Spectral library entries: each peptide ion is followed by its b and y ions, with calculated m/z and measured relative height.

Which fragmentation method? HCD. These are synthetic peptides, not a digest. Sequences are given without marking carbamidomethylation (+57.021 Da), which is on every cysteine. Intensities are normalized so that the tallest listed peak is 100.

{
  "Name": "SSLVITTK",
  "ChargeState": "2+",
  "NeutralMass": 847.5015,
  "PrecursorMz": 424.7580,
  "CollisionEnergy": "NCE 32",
  "masses": [147.11, 175.07, 248.16, 288.16, 349.21, 387.22, 462.29, 561.36, 674.44, 761.48],
  "heights": [30, 44, 61, 13, 97, 3, 92, 100, 55, 11],
  "ion": ["y1", "b2", "y2", "b3", "y3", "b4", "y4", "y5", "y6", "y7"]
}

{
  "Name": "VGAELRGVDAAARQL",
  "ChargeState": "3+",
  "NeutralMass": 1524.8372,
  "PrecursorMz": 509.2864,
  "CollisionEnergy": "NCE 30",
  "masses": [132.10, 157.10, 228.13, 449.24, 487.30, 528.80, 558.34, 585.34, 629.37, 649.86, 683.38, 685.38, 713.89, 744.40, 897.48],
  "heights": [2, 8, 2, 2, 5, 3, 5, 12, 7, 11, 2, 26, 100, 4, 1],
  "ion": ["y1", "b2", "b3", "b9^2", "y4", "y10^2", "y5", "y11^2", "y6", "y12^2", "b7", "y13^2", "y14^2", "y7", "b9"]
}

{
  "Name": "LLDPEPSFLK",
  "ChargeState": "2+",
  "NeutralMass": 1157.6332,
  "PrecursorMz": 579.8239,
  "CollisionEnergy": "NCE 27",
  "masses": [147.11, 227.18, 260.20, 342.20, 409.23, 466.74, 568.30, 591.35, 720.39, 817.45, 932.47, 1045.56],
  "heights": [2, 37, 1, 35, 30, 18, 1, 27, 5, 100, 78, 8],
  "ion": ["y1", "b2", "y2", "b3", "y7^2", "y8^2", "b5", "y5", "y6", "y7", "y8", "y9"]
}

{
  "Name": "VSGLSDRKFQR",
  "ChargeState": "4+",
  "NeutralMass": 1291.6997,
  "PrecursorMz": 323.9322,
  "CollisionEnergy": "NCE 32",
  "masses": [175.12, 187.11, 303.18, 367.72, 425.24, 450.25, 468.75, 525.30, 553.81, 578.34],
  "heights": [52, 4, 10, 42, 8, 22, 100, 34, 53, 26],
  "ion": ["y1", "b2", "y2", "y5^2", "y6^2", "y3", "y7^2", "y8^2", "y9^2", "y4"]
}

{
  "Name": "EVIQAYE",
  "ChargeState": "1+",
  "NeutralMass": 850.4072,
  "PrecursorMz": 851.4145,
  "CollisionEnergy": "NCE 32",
  "masses": [148.06, 229.12, 311.12, 342.20, 470.26, 510.22, 541.30],
  "heights": [18, 100, 37, 30, 28, 11, 38],
  "ion": ["y1", "b2", "y2", "b3", "b4", "y4", "b5"]
}

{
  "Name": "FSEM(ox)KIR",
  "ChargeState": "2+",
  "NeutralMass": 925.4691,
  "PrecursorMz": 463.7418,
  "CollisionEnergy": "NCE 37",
  "masses": [175.12, 235.11, 282.17, 288.20, 346.69, 364.15, 390.21, 416.30, 563.33, 692.38, 779.41],
  "heights": [100, 38, 33, 54, 10, 5, 59, 74, 51, 51, 79],
  "ion": ["y1", "b2", "y4^2", "y2", "y5^2", "b3", "y6^2", "y3", "y4", "y5", "y6"]
}

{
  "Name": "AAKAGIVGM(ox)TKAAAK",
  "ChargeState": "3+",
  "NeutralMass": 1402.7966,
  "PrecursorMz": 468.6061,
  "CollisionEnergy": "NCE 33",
  "masses": [143.08, 147.11, 218.15, 244.66, 271.18, 289.19, 295.19, 306.20, 334.71, 342.21, 360.22, 368.70, 397.22, 399.24, 408.23, 446.75, 488.32, 503.29, 512.32, 522.80, 531.80, 558.32, 567.32, 589.37, 593.83, 611.39, 631.37, 666.89, 668.41, 736.40, 793.42, 815.44, 892.49, 916.49, 1005.58, 1062.60, 1115.62, 1133.63],
  "heights": [29, 59, 28, 3, 23, 17, 7, 2, 4, 64, 38, 13, 49, 19, 2, 81, 22, 14, 72, 11, 71, 20, 100, 38, 5, 12, 35, 5, 15, 13, 81, 2, 30, 10, 3, 3, 2, 2],
  "ion": ["b2", "y1", "y2", "y5^2", "b3", "y3", "y6^2", "b7^2", "b8^2", "b4", "y4", "y7^2", "y8^2", "b5", "b9^2", "y9^2", "y5", "y10^2", "b6", "b11^2", "y11^2", "b12^2", "y12^2", "y6", "b13^2", "b7", "y13^2", "y14^2", "b8", "y7", "y8", "b9", "y9", "b10", "y10", "y11", "b12", "y12"]
}

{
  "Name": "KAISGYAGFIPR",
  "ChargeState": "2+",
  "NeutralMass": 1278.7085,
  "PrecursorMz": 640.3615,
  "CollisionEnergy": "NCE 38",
  "masses": [175.12, 200.14, 272.17, 313.22, 385.26, 400.26, 457.28, 532.32, 589.35, 620.34, 660.38, 823.45, 880.47, 895.47, 967.50, 1080.58, 1151.62],
  "heights": [9, 15, 25, 10, 4, 3, 2, 3, 16, 2, 23, 12, 43, 2, 100, 50, 46],
  "ion": ["y1", "b2", "y2", "b3", "y3", "b4", "b5", "y4", "y5", "b6", "y6", "y7", "y8", "b9", "y9", "y10", "y11"]
}

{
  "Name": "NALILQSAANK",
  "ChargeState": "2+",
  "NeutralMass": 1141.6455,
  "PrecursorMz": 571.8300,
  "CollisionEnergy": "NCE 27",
  "masses": [147.11, 186.09, 261.16, 299.17, 332.19, 366.21, 403.23, 412.26, 422.75, 479.29, 490.26, 525.34, 618.32, 731.40, 844.49, 957.57],
  "heights": [11, 40, 9, 91, 9, 1, 12, 27, 1, 5, 27, 4, 24, 100, 81, 39],
  "ion": ["y1", "b2", "y2", "b3", "y3", "y7^2", "y4", "b4", "y8^2", "y9^2", "y5", "b5", "y6", "y7", "y8", "y9"]
}

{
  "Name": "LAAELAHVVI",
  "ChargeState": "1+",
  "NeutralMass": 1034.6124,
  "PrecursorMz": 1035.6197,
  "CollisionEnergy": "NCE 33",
  "masses": [185.13, 256.17, 385.21, 467.30, 498.29, 538.33, 569.33, 706.39, 805.46, 904.53, 922.54],
  "heights": [7, 11, 33, 21, 19, 5, 33, 100, 64, 21, 4],
  "ion": ["b2", "b3", "b4", "y4", "b5", "y5", "b6", "b7", "b8", "b9", "y9"]
}

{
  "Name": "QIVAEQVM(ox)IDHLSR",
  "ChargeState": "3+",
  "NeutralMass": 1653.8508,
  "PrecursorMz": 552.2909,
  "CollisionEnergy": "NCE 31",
  "masses": [175.12, 242.15, 256.65, 262.15, 314.16, 341.22, 370.71, 375.24, 444.22, 493.76, 512.29, 557.79, 622.31, 627.32, 640.82, 657.83, 707.36, 740.40, 887.44, 986.51, 1114.57, 1243.61],
  "heights": [16, 29, 12, 31, 3, 7, 7, 26, 31, 33, 60, 28, 41, 58, 4, 100, 60, 52, 60, 22, 8, 3],
  "ion": ["y1", "b2", "y4^2", "y2", "y5^2", "b3", "y6^2", "y3", "y7^2", "y8^2", "y4", "y9^2", "y10^2", "y5", "b11^2", "y11^2", "y12^2", "y6", "y7", "y8", "y9", "y10"]
}